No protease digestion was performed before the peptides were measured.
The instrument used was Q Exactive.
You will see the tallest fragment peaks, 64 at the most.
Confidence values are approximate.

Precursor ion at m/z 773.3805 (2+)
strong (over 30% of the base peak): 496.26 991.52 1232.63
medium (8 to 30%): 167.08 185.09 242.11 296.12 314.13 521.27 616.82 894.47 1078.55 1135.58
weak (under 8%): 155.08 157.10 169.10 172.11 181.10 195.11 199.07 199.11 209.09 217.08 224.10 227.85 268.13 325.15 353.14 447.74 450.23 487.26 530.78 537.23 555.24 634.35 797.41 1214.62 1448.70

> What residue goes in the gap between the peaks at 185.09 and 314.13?
For a gap of 129.04, the match is glutamate (E), with residue mass 129.04.

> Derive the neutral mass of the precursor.
In daltons, 1544.746, from (m/z − 1.00728) × 2.

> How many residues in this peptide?
Its length is 15 residues.

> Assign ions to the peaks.
991.52 y9, 1232.63 y12, 496.26 y9^2, 296.12 b3-18, 894.47 y8, 167.08 b2-18, 314.13 b3, 1135.58 y11, 185.09 b2, 616.82 y12^2, 242.11 internal PGS, 1078.55 y10, 521.27 y5, 1448.70 y14, 537.23 b6-18, 157.10 a2, 1214.62 y12-18, 555.24 b6, 530.78 y10-18^2, 797.41 y7, 634.35 y6, 155.08 internal PG, 450.23 y4, 224.10 internal PGS-18, 217.08 internal SE, 487.26 y9-18^2, 447.74 y8^2, 199.07 internal SE-18, 195.11 internal PP

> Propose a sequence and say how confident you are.
* PSEPGSPPYLASTSR, probability 99%